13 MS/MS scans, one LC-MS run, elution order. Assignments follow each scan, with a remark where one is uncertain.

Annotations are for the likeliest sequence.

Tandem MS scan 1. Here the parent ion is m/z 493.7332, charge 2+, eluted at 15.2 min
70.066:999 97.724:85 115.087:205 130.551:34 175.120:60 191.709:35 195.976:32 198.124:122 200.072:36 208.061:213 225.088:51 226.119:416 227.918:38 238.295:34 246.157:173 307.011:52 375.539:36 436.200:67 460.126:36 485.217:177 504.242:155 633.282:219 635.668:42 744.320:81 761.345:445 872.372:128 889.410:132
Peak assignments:
  70.066 immonium P
  175.120 y1
  198.124 a2
  226.119 b2
  246.157 y2
  436.200 y7-H2O²⁺
  485.217 p-NH3²⁺
  504.242 y4
  633.282 y5
  744.320 y6-NH3
  761.345 y6
  872.372 y7-NH3
  889.410 y7
Best match: PQQEEEAR
Posterior probability: 0.99
Error: +5.4 ppm | Bonds covered: 6 of 7 | Neutral mass: 985.452 Da

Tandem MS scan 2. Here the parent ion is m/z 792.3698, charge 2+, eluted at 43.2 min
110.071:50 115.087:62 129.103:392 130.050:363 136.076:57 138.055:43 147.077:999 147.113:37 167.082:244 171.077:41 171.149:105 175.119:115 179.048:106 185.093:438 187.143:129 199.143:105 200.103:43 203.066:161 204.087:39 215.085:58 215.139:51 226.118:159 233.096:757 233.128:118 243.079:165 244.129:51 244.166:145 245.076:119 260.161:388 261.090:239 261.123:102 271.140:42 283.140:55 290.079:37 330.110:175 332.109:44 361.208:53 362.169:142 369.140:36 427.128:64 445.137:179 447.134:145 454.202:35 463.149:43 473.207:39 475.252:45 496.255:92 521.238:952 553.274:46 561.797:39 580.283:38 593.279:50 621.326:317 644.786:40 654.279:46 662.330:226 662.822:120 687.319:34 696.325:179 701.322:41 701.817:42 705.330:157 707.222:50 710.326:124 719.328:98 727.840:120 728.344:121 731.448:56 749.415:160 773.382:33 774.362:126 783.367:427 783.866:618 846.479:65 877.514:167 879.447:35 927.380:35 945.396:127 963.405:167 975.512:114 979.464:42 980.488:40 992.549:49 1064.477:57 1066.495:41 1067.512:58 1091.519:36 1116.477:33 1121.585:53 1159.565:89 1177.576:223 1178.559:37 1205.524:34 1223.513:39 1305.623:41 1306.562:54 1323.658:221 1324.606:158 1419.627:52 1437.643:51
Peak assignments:
  130.050 y1-NH3
  136.076 immonium Y
  147.077 y1
  187.143 int TI-CO
  203.066 int SD
  215.139 int TI
  233.096 a2
  233.128 int PY-CO
  243.079 b2-H2O
  244.129 int DK
  245.076 int DE
  260.161 y2
  261.090 b2
  261.123 int PY
  330.110 b3-H2O
  332.109 int SDE
  361.208 y3
  362.169 int PYT
  445.137 b4-H2O
  447.134 int SDED
  463.149 b4
  473.207 b8-H2O²⁺
  475.252 int PYTI
  621.326 y5
  654.279 b11-NH3²⁺
  662.330 y11²⁺
  707.222 b6
  710.326 b12-H2O²⁺
  719.328 b12²⁺
  727.840 y12²⁺
  728.344 y12²⁺ 13C
  749.415 y6
  783.367 p-H2O²⁺
  783.866 p-NH3²⁺
  877.514 y7
  945.396 b8-H2O
  963.405 b8
  975.512 y8-NH3
  992.549 y8
  1121.585 y9
  1205.524 b10-H2O
  1223.513 b10
  1305.623 y11-H2O
  1306.562 b11-H2O
  1323.658 y11
  1419.627 b12-H2O
  1437.643 b12
Best match: EMSDEDKKPYTIQ
Posterior probability: 0.99
Error: +4.1 ppm | Bonds covered: 10 of 12 | Neutral mass: 1582.725 Da

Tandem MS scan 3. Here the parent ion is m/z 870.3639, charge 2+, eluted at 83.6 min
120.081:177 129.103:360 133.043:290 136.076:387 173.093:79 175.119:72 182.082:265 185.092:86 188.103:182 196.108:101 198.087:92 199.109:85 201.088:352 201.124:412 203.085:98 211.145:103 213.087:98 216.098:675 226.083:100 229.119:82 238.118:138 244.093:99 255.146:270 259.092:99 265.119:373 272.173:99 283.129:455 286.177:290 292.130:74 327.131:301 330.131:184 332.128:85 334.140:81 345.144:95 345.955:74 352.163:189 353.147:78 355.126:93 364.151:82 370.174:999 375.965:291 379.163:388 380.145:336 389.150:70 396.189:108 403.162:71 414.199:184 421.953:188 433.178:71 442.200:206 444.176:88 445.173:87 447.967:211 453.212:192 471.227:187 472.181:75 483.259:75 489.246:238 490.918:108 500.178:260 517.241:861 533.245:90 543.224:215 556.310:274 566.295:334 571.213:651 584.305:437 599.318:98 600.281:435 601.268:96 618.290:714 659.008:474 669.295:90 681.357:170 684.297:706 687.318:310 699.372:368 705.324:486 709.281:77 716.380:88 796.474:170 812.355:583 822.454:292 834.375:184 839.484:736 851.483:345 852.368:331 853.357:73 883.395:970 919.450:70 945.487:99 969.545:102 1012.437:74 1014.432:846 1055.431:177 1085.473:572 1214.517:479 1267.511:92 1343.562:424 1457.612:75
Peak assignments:
  133.043 immonium C(cam)
  136.076 immonium Y
  182.082 y1
  203.085 b2
  265.119 y2-H2O
  283.129 y2
  327.131 int ENT-H2O
  330.131 int AEE
  332.128 int MAE
  345.144 int ENT
  379.163 y3-H2O
  380.145 y3-NH3
  442.200 b8²⁺
  444.176 int AEEN
  472.181 a4
  500.178 b4
  571.213 b5
  684.297 b6
  812.355 b7
  883.395 b8
  1014.432 b9
  1085.473 b10
  1214.517 b11
  1343.562 b12
  1457.612 b13
Best match: AMC[Carbamidomethyl]HAIQAMAEENTY
Posterior probability: 0.90
Error: +1.1 ppm | Bonds covered: 12 of 14 | Neutral mass: 1738.713 Da

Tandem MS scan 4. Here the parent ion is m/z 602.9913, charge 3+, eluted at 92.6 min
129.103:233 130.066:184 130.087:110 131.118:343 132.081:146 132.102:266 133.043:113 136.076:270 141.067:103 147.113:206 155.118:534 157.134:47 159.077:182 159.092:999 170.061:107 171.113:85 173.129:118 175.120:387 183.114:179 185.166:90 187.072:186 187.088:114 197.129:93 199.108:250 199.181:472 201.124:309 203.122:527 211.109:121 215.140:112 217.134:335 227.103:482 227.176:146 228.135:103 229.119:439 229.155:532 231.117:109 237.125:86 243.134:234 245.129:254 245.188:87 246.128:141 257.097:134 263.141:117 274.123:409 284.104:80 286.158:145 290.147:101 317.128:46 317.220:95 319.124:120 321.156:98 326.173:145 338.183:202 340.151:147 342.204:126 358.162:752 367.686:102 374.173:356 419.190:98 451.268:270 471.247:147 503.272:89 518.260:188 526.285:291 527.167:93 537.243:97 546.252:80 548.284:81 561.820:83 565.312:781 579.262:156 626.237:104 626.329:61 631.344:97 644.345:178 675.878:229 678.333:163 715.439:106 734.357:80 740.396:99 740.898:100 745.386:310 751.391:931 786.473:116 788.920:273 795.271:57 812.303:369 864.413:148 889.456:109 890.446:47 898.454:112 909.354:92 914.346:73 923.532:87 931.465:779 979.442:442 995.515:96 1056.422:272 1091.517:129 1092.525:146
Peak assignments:
  129.103 y1-H2O
  130.087 y1-NH3
  147.113 y1
  203.122 a2
  231.117 b2
  317.220 y3
  526.285 y16³⁺
  561.820 y12²⁺
  675.878 y14²⁺
  715.439 y7
  740.396 y15²⁺
  740.898 y15²⁺ 13C
  786.473 y8
  788.920 y16²⁺
  923.532 y9
  1092.525 b11
Best match: VMPEVEGAAHAN[Deamidated]GLLGLK
Posterior probability: 0.80
Not ruled out: none of these (0.20)
Neutral mass: 1805.952 Da

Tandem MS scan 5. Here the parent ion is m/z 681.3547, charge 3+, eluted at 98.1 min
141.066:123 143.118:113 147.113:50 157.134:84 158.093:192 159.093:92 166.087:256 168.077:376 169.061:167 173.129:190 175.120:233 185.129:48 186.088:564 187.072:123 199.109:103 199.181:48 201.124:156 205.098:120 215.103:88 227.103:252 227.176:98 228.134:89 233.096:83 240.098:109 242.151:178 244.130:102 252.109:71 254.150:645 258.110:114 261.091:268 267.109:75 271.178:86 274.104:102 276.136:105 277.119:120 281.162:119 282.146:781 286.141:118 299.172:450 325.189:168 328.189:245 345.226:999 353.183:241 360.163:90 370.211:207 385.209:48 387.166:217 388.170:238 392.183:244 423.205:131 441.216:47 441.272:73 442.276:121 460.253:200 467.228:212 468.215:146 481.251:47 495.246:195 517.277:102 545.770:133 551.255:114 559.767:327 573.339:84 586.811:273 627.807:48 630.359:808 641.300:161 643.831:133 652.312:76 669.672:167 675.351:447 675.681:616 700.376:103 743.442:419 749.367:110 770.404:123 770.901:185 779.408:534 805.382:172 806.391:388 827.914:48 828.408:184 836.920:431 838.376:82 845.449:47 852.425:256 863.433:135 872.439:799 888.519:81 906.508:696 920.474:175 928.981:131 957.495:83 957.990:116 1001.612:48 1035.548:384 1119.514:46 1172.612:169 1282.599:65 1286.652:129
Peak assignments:
  157.134 int IA-CO
  158.093 a2
  168.077 b2-H2O
  169.061 b2-NH3
  175.120 y1
  185.129 int IA
  186.088 b2
  187.072 int AD
  228.134 int LN
  242.151 int GIA
  252.109 int NH
  267.109 int HE
  271.178 a3
  274.104 int DGT
  281.162 b3-H2O
  282.146 b3-NH3
  286.141 int GID
  299.172 b3
  345.226 y3
  353.183 b4-NH3
  370.211 b4
  460.253 y4
  467.228 b5-H2O
  468.215 b5-NH3
  495.246 b10-H2O²⁺
  559.767 b11-H2O²⁺
  573.339 y5
  586.811 y10²⁺
  630.359 y6
  641.300 b12-H2O²⁺
  643.831 y11²⁺
  675.351 p-H2O³⁺
  675.681 p-NH3³⁺
  700.376 y12²⁺
  743.442 y7
  770.404 y14-H2O²⁺
  770.901 y14-NH3²⁺
  779.408 y14²⁺
  827.914 y15-H2O²⁺
  828.408 y15-NH3²⁺
  836.920 y15²⁺
  852.425 b9-H2O
  863.433 y16-H2O²⁺
  872.439 y16²⁺
  906.508 y8
  920.474 y17-NH3²⁺
  928.981 y17²⁺
  957.495 y18²⁺
  957.990 y18²⁺ 13C
  1035.548 y9
  1119.514 b11-NH3
  1172.612 y10
  1286.652 y11
Best match: QGIADGTLNHEYLGIDGLR
Posterior probability: 0.99
Error: +9.5 ppm | Bonds covered: 16 of 18 | Neutral mass: 2041.042 Da

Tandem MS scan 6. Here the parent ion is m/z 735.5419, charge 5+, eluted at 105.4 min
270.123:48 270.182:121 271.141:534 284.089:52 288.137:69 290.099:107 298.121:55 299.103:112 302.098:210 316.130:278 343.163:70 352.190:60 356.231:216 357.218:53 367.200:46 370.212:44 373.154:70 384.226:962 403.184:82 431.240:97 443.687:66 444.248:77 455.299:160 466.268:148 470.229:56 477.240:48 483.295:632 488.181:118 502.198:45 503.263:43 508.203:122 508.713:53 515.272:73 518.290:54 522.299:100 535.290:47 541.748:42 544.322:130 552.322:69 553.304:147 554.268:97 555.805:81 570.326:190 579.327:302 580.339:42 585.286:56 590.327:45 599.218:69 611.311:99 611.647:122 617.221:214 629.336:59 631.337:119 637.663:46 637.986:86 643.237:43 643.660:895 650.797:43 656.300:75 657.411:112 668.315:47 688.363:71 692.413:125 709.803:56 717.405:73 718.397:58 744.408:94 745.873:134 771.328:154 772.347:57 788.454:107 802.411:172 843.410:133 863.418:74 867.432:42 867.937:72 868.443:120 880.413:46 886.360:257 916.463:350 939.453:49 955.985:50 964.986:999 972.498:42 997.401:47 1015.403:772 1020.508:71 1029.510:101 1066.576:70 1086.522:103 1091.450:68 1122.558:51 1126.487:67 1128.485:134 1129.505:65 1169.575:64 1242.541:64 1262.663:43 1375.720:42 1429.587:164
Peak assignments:
  284.089 int DGE-H2O
  302.098 int DGE
  343.163 int IDN
  373.154 int GEW
  443.687 b7²⁺
  470.229 b4
  488.181 int DGEW
  502.198 int GEWE
  508.203 b8²⁺
  518.290 y8²⁺
  554.268 int PPMID
  611.311 y15³⁺
  611.647 y15³⁺ 13C
  631.337 y10²⁺
  643.237 int PEDWD
  643.660 y16³⁺
  656.300 b5
  668.315 int PPMIDN
  688.363 y11²⁺
  744.408 y6
  745.873 y12²⁺
  771.328 b6
  802.411 y13²⁺
  867.937 y14²⁺
  868.443 y14²⁺ 13C
  886.360 b7
  916.463 y15²⁺
  955.985 y16-H2O²⁺
  964.986 y16²⁺
  997.401 b8-H2O
  1015.403 b8
  1020.508 y17-H2O²⁺
  1029.510 y17²⁺
  1122.558 y18²⁺
  1128.485 b9
  1375.720 y11
  1429.587 b12
Best match: KPEDWDDEIDGEWEPPMIDNPEYKGEWKPK via the M+1 peak
Posterior probability: 0.99
Bonds covered: 17 of 29 | Neutral mass: 3672.673 Da (M+1 peak)

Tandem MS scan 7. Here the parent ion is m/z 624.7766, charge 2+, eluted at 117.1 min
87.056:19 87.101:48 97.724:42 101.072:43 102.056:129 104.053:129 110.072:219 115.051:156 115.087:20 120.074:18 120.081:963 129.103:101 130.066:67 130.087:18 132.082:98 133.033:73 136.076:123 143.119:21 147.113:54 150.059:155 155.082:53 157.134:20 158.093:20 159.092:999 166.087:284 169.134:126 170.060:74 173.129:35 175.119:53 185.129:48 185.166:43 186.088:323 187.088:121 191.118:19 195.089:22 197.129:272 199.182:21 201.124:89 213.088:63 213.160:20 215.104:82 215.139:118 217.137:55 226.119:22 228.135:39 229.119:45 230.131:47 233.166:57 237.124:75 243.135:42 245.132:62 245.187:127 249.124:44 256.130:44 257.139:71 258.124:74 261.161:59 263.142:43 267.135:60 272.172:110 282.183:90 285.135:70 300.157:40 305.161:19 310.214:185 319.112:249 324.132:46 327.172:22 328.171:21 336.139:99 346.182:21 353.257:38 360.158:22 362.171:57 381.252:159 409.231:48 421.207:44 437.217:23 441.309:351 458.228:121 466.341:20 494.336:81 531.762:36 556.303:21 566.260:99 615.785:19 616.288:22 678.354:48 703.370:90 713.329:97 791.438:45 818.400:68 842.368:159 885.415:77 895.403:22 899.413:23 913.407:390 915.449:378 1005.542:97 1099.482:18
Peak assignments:
  102.056 immonium E
  104.053 immonium M
  110.072 immonium H
  120.081 immonium F
  150.059 y1
  159.092 immonium W
  195.089 b2
  300.157 int GEL
  324.132 b3
  336.139 y2
  437.217 b4
  566.260 b5
  713.329 b6
  842.368 b7
  885.415 a8
  895.403 b8-H2O
  913.407 b8
  1099.482 b9
Best match: HGELEFEAWM
Posterior probability: 0.95
Error: +8.4 ppm | Bonds covered: 8 of 9 | Neutral mass: 1247.539 Da

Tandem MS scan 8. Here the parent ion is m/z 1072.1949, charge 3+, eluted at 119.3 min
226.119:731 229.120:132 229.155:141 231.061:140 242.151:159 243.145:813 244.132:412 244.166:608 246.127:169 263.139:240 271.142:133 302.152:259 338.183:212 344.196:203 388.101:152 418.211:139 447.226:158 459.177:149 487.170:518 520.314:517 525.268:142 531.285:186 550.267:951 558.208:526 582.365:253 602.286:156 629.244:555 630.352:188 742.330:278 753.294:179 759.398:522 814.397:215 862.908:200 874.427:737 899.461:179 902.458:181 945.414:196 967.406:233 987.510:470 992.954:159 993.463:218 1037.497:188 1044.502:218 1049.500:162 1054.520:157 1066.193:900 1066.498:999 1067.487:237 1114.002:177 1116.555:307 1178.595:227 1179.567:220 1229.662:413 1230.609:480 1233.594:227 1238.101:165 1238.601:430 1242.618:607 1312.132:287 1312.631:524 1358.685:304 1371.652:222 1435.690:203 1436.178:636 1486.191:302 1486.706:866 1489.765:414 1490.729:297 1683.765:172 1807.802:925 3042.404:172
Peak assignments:
  226.119 b2-NH3
  243.145 b2
  344.196 b3
  418.211 y3
  531.285 y4
  550.267 y9-NH3²⁺
  602.286 b5
  630.352 y5
  759.398 y6
  862.908 b15²⁺
  874.427 y7
  987.510 y8
  992.954 b17²⁺
  993.463 b17²⁺ 13C
  1049.500 b18²⁺
  1114.002 b19²⁺
  1116.555 y9
  1233.594 y21-NH3²⁺
  1358.685 y11
  1435.690 y24²⁺
  1486.191 y25²⁺
  1486.706 y25²⁺ 13C
Best match: NKTEEEQATEKELGHMELEIDEVLNER via the M+1 peak
Posterior probability: 0.90
Bonds covered: 13 of 26 | Neutral mass: 3213.563 Da (M+1 peak)

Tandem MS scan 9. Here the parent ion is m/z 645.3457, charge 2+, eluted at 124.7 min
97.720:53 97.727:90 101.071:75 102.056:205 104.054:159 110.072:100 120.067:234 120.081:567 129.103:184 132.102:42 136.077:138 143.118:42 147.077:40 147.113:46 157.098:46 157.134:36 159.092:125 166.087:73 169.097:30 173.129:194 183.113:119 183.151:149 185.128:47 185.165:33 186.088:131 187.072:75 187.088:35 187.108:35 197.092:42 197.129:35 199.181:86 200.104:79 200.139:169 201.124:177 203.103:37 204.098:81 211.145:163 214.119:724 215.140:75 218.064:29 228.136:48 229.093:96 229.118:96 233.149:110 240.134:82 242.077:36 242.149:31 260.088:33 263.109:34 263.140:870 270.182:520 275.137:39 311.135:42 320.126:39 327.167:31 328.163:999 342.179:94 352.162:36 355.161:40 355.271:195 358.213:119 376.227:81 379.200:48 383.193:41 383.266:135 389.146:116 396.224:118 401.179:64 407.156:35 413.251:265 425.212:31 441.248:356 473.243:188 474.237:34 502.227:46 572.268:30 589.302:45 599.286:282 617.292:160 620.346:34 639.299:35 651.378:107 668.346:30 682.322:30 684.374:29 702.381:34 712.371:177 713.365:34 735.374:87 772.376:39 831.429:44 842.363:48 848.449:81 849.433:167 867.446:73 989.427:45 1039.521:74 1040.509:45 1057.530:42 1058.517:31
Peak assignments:
  102.056 y1-H2O
  120.067 y1
  120.081 immonium F
  197.092 b2-NH3
  214.119 b2
  215.140 y2-H2O
  233.149 y2
  242.077 int DGS-H2O
  260.088 int DGS
  311.135 b3-NH3
  320.126 int FDG
  328.163 b3
  342.179 int NNI
  358.213 int PIF
  407.156 int FDGS
  413.251 a4
  441.248 b4
  473.243 int PIFD
  617.292 int PIFDGS
  639.299 y6
  651.378 b6
  831.429 y8-H2O
  849.433 y8
  1039.521 b10-H2O
  1040.509 b10-NH3
  1057.530 b10
Best match: VNNIPIFDGSIT
Posterior probability: 0.99
Error: +8.2 ppm | Bonds covered: 6 of 11 | Neutral mass: 1288.677 Da

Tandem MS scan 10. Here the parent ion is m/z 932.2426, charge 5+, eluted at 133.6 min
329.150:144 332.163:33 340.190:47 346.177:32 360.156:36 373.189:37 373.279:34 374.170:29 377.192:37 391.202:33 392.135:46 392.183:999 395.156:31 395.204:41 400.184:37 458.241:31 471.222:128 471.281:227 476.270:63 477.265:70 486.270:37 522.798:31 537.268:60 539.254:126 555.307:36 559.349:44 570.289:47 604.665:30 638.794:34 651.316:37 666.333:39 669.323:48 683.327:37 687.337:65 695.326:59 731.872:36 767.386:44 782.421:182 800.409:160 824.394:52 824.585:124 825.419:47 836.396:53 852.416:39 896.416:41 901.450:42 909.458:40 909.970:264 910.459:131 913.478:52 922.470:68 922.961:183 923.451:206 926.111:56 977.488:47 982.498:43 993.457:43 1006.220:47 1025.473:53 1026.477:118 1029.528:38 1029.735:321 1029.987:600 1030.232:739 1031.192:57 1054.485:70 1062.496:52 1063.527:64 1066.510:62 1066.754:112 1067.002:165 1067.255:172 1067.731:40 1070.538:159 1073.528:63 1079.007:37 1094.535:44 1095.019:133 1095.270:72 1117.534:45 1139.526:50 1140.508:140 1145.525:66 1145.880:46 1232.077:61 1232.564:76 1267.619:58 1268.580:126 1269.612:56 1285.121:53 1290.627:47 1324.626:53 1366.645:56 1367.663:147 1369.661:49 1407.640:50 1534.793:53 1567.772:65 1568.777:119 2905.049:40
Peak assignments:
  374.170 b3-H2O
  392.183 b3
  537.268 y4
  539.254 b4
  896.416 y7
  1025.473 y8
  1026.477 y8 13C
  1079.007 y18²⁺
  1140.508 y9
  1268.580 y10
  1369.661 y11
Best match: DYLFPAYDHVGAEAQHLINEVDKNEDGMLTKDEIMDNFEK via the M+3 peak
Posterior probability: 0.55
Not ruled out: none of these (0.45)
Neutral mass: 4656.177 Da (M+3 peak)

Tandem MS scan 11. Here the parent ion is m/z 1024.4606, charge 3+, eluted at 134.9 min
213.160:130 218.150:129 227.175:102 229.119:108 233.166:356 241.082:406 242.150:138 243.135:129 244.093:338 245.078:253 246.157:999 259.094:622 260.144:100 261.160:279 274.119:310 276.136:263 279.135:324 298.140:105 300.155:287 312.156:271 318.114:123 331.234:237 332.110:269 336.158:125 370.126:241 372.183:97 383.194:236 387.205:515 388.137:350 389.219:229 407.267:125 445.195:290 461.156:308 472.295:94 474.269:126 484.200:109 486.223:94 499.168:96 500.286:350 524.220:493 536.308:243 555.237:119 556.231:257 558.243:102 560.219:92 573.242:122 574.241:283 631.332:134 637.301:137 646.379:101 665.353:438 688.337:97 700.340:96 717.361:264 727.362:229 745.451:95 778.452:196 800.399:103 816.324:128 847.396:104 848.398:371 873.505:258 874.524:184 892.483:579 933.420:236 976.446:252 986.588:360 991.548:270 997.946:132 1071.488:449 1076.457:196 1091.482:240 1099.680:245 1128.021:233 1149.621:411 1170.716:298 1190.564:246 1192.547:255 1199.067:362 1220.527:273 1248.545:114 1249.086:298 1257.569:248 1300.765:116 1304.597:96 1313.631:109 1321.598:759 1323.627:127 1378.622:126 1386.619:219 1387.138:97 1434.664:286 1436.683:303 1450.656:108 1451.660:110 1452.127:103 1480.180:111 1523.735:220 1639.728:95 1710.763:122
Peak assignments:
  246.157 y2
  300.155 b3
  370.126 int EEE-H2O
  388.137 int EEE
  474.269 y4
  558.243 b5
  717.361 y6
  816.324 b7
  847.396 y14²⁺
  848.398 y7
  933.420 y16²⁺
  976.446 y8
  997.946 y17²⁺
  1071.488 y18²⁺
  1076.457 b9
  1091.482 y9
  1128.021 y19²⁺
  1192.547 y20²⁺
  1220.527 y10
  1248.545 y21-NH3²⁺
  1321.598 y22²⁺
  1434.664 y12
Best match: GIEEEEELFEGDMKLTEDQMNELDAR via the M+1 peak
Posterior probability: 0.99
Bonds covered: 17 of 25 | Neutral mass: 3070.360 Da (M+1 peak)

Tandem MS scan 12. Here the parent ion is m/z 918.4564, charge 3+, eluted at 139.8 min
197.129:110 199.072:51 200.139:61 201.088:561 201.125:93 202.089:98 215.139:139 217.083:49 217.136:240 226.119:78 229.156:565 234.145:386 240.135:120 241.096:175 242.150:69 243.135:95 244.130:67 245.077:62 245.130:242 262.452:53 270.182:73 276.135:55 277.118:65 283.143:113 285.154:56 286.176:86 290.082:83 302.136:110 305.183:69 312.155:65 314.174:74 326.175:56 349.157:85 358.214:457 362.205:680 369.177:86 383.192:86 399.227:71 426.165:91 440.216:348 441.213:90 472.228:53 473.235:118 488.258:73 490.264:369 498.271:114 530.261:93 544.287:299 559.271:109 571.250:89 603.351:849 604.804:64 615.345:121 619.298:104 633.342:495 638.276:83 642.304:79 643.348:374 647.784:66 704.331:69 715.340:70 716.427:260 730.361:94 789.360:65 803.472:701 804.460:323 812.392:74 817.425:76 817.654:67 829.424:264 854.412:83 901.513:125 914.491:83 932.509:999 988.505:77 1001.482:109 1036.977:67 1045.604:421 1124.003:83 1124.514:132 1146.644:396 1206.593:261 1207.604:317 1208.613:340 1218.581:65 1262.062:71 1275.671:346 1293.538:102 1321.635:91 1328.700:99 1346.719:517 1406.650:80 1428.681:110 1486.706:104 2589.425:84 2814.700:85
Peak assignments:
  197.129 int TL-H2O
  199.072 int ES-H2O
  201.088 int AE
  201.125 int SI
  215.139 int TL
  217.083 int ES
  217.136 a2
  234.145 y2
  242.150 int LQ
  243.135 int LE
  244.130 int KD
  245.077 int DE
  245.130 b2
  290.082 int C[Carbamidomethyl]E
  302.136 int AET
  305.183 y3
  314.174 int IAE
  362.205 y4
  473.235 y5-NH3
  488.258 b4
  490.264 y5
  603.351 y6
  638.276 b12-H2O²⁺
  704.331 b6
  716.427 y7
  803.472 y8
  914.491 y9-H2O
  932.509 y9
  1045.604 y10
  1124.514 y22-NH3²⁺
  1146.644 y11
  1275.671 y12
  1293.538 b12
  1328.700 y13-H2O
  1346.719 y13
  1406.650 b13
Best match: MLKDESVC[Carbamidomethyl]EGGSIAETLESILQGASK via the M+1 peak
Posterior probability: 0.99
Bonds covered: 16 of 25 | Neutral mass: 2752.347 Da (M+1 peak)

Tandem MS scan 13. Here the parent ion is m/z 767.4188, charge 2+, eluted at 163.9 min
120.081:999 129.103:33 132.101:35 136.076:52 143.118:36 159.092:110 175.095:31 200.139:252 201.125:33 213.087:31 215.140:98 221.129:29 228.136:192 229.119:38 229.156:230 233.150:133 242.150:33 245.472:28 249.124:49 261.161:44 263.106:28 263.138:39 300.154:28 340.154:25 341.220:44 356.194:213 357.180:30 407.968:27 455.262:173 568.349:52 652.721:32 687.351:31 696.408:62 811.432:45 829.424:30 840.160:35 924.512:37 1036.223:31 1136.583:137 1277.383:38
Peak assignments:
  120.081 immonium F
  200.139 a2
  201.125 int DL-CO
  215.140 y2-H2O
  221.129 int TF-CO
  228.136 b2
  229.119 int DL
  233.150 y2
  242.150 int LQ
  249.124 int TF
  261.161 int FI
  341.220 int LQV
  356.194 b3
  357.180 int LQD
  455.262 b4
  568.349 b5
  696.408 b6
  811.432 b7
  924.512 b8
  1136.583 b10-H2O
Best match: NLQVLQDLETFIT
Posterior probability: 0.99
Error: +9.4 ppm | Bonds covered: 8 of 12 | Neutral mass: 1532.823 Da

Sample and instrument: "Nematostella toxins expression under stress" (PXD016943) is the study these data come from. The sample analysed here came from Nematostella vectensis. Experimental condition: material: whole polyps (3 females pooled); strain: North Carolina population; treatment: control (20 °C, normal conditions). Cleaved with trypsin. How were the spectra acquired? On Q Exactive, using HCD.